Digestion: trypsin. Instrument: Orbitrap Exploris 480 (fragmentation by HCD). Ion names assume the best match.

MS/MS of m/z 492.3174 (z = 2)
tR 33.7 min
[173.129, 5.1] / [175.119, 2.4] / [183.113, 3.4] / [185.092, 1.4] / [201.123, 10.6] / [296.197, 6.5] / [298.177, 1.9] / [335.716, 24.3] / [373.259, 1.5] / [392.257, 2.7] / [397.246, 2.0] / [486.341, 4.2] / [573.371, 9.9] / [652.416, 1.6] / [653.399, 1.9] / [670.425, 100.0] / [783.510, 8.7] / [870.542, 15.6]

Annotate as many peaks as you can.
y1 +R = 175.119; y3 +VV = 373.259; y4 +L = 486.341; y5 +S = 573.371; y6 +P = 670.425; y6²⁺ = 335.716; y7 +I = 783.510; y7²⁺ = 392.257; y8 +S = 870.542; b2 +IS = 201.123; y6-H2O = 652.416; y6-NH3 = 653.399; b2-H2O = 183.113; b3-H2O = 296.197; a2 = 173.129; int. PS = 185.092; int. SIP = 298.177; int. PSLV = 397.246

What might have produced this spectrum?
1) ISIPSLVVR, very high